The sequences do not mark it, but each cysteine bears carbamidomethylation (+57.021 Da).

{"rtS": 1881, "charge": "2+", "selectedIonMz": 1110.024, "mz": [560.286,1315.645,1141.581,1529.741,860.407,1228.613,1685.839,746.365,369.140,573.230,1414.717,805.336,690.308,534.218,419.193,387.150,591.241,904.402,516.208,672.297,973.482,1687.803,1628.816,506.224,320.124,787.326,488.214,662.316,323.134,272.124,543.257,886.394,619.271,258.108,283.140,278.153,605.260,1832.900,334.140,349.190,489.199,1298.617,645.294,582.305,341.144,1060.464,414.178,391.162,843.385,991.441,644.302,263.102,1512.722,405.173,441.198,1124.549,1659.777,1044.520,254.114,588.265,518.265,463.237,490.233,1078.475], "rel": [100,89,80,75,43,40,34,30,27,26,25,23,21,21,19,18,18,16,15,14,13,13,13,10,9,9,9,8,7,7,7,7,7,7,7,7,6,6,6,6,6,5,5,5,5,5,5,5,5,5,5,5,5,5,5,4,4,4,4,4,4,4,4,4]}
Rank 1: EAADFGVDVSSPAINWPNAMK
Reliability: confident
Competing matches: n/a
Intensity explained: 91%
Bond coverage: 16 of 20
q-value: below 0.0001
Ion assignments: b3-H2O 254.114, internal AAD 258.108, internal DF 263.102, b3 272.124, y2 278.153, internal PNA 283.140, internal DFG 320.124, internal ADF 334.140, y3 349.190, b4-H2O 369.140, b4 387.150, internal ADFG 391.162, internal AADF 405.173, internal PNAM 414.178, internal DFGV 419.193, y4 463.237, a5 506.224, b5-H2O 516.208, b5 534.218, y5-NH3 543.257, y5 560.286, b6-H2O 573.230, internal PAINW 582.305, b6 591.241, a7 662.316, b7-H2O 672.297, b7 690.308, y6 746.365, b8-H2O 787.326, b8 805.336, y7-NH3 843.385, y7 860.407, b9-H2O 886.394, b9 904.402, b10 991.441, y9 1044.520, b11-H2O 1060.464, b11 1078.475, y10-NH3 1124.549, y10 1141.581, y11 1228.613, y12-NH3 1298.617, y12 1315.645, y13 1414.717, y14-NH3 1512.722, y14 1529.741, y15 1628.816, b16 1659.777, y16 1685.839, y17 1832.900

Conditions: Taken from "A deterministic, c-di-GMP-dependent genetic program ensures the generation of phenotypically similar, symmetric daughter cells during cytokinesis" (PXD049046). Sample source (organism): Myxococcus xanthus. Conditions of this sample: material: cells; treatment: biotin 100 µM and cephalexin 35 µg/ml; time: 4 h; medium: 1% CTT liquid medium; extract: streptavidin enrichment of biotinylated proteins, on-bead tryptic digest. The digesting enzyme was trypsin. Fragmentation: HCD; instrument: Orbitrap Exploris 480.